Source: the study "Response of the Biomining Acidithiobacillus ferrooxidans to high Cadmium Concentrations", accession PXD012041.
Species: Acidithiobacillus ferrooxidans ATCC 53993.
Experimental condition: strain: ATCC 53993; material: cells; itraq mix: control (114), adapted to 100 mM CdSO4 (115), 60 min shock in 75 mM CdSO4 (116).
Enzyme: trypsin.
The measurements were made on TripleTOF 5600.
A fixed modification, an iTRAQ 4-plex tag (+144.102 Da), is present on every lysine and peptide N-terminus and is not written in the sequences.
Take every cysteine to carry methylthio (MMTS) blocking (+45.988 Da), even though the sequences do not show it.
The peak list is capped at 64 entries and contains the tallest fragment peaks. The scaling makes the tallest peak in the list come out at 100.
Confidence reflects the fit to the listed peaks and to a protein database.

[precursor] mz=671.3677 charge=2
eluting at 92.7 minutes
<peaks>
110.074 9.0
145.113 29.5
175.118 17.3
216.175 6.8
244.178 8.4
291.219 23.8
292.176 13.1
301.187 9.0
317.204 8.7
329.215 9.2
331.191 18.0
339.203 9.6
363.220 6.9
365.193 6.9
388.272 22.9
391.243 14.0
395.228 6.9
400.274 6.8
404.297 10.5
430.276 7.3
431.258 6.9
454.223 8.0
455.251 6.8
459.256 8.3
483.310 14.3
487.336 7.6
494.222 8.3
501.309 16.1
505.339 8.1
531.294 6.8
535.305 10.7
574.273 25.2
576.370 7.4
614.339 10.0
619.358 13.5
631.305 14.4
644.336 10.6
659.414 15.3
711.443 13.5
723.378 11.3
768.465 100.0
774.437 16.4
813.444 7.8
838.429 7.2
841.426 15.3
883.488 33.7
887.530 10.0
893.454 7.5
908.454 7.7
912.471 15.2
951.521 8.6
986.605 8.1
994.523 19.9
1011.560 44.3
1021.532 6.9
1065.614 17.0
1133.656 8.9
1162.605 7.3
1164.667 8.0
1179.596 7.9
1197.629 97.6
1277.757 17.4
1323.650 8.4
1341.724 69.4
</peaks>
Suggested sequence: WQDGPLAIAAR
Confidence: 0.99
Mods: only the fixed ones
Monoisotopic mass: 1340.7323 Da
Mass error: -8.5 ppm
Bonds covered: 7 of 10
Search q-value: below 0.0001
Order taken from the database: P5-L6, I8-A10
Ion assignments:
y1 175.118
b1 331.191
int GPLA 339.203
y4 430.276
a2 431.258
b2 459.256
y5 501.309
b3 574.273
b4 631.305
y7 711.443
y8 768.465
b6 841.426
y9 883.488
b7 912.471
y10-NH3 994.523
y10 1011.560